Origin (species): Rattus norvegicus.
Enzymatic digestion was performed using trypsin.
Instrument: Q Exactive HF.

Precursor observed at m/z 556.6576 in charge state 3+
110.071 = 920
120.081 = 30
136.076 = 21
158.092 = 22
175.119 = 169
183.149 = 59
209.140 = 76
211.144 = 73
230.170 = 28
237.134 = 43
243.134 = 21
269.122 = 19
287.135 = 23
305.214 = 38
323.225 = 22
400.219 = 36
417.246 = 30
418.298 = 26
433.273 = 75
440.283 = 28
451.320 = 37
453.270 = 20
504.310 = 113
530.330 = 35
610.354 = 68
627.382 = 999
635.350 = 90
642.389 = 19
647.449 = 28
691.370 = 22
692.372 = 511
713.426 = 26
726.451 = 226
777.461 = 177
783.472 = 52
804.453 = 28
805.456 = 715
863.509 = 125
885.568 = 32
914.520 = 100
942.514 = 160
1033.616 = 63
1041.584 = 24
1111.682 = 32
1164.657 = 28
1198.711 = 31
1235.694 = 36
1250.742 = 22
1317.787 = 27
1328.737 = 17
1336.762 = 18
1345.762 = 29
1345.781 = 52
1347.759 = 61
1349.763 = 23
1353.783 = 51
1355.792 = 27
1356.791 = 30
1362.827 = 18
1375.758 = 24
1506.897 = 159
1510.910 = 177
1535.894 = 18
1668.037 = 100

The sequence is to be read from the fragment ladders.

Precursor record: m/z 556.6576 | charge 3+ | neutral mass 1666.951 Da.

y ladder (C-terminus first), start = water + proton (19.018):
y1 175.119: +156.101 = R
y3 417.246: +242.127 = possibly E + L/I
y4 530.330: +113.084 = L/I
y5 627.382: +97.052 = P
y6 726.451: +99.069 = V
y7 863.509: +137.058 = H
y9 1033.616: +170.107 = possibly A + V, or G + L/I
y10 1164.657: +131.041 = M
y11 1235.694: +71.037 = A
The last y ion falls 432.26 short of MH+, which corresponds to Q with the terminal +304.21

The b series is read from the N-terminus and starts from a proton (1.007):
b1 433.273: +432.266 = Q with the terminal +304.21
b2 504.310: +71.037 = A
b3 635.350: +131.040 = M
b4 692.372: +57.022 = G
b5 805.456: +113.084 = L/I
b6 942.514: +137.058 = H
b7 1041.584: +99.070 = V

Combined: [TMTpro]-QAMGLHVPL[242.127]R. These steps give only the mass of each gap. Read L as L or I.

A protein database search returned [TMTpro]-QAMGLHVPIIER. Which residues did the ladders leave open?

242.127 = IE (calculated 242.127)
Whole peptide: calculated 1666.951 Da, measured 1666.951.

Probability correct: 99%
Marked peaks: H immonium 110.071, y1-NH3 158.092, y1 175.119, internal-PI-CO 183.149, internal-HV-CO 209.140, internal-PI 211.144, internal-HV 237.134, internal-IE 243.134, y2-NH3 287.135, intact tag 305.214, y3-NH3 400.219, y3 417.246, b1 433.273, internal-PIIE 453.270, b2 504.310, y4 530.330, y5-NH3 610.354, y5 627.382, b3 635.350, b4 692.372, y6 726.451, a5 777.461, b5 805.456, y7 863.509, a6 914.520, b6 942.514, y9 1033.616, b7 1041.584, y10 1164.657, y11 1235.694